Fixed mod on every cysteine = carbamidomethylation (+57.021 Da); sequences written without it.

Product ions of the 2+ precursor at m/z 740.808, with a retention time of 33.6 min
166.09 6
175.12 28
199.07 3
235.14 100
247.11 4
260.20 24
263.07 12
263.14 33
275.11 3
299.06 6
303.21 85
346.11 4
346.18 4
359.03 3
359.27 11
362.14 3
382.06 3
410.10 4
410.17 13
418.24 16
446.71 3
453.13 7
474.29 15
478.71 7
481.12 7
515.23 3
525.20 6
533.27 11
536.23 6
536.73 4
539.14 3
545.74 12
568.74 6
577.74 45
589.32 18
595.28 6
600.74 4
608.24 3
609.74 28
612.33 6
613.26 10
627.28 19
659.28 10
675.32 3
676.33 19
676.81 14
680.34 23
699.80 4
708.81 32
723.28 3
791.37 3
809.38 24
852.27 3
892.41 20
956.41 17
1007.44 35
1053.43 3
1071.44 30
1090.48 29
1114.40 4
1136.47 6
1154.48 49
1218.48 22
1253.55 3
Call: YVM(ox)DM(ox)EFDDKR
Certainty: 99%
Also possible: none found
Cleavages seen: 10 of 10
Order not shown by the fragments: none
Peak annotations: y1 at 175.12, y2 at 303.21, y3 at 418.24, y4 at 533.27, y5 at 680.34, y6 at 809.38, y7 at 956.41, y7^2 at 478.71, y8 at 1071.44, y8^2 at 536.23, y9 at 1218.48, y9^2 at 609.74, y10^2 at 659.28, b2 at 263.14, b3 at 410.17, b4 at 525.20, y6-H2O at 791.37, y7-CH4SO at 892.41, y7-CH4SO^2 at 446.71, y8-CH4SO at 1007.44, y8-H2O at 1053.43, y9-CH4SO at 1154.48, y9-CH4SO^2 at 577.74, y9-H2O^2 at 600.74, y10-CH4SO at 1253.55, y10-CH4SO^2 at 627.28, b3-CH4SO at 346.18, b5-CH4SO at 608.24, b9-CH4SO at 1114.40, a2 at 235.14, precursor-CH4SO^2 at 708.81, internal VM(ox) at 247.11, internal M(ox)D at 263.07, internal VM(ox)D at 362.14, internal M(ox)DM(ox) at 410.10, internal M(ox)DM(ox)E at 539.14

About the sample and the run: Organism(s): Entamoeba histolytica HM-1:IMSS. Experimental condition: strain: HM-1:IMSS; material: trophozoites; genotype: empty vector (pEhEx-HA mock); treatment: DSP crosslinking; medium: BIS medium; extract: anti-HA co-immunoprecipitation eluate. The proteins underwent trypsin digestion. Source instrument: Orbitrap Fusion Lumos.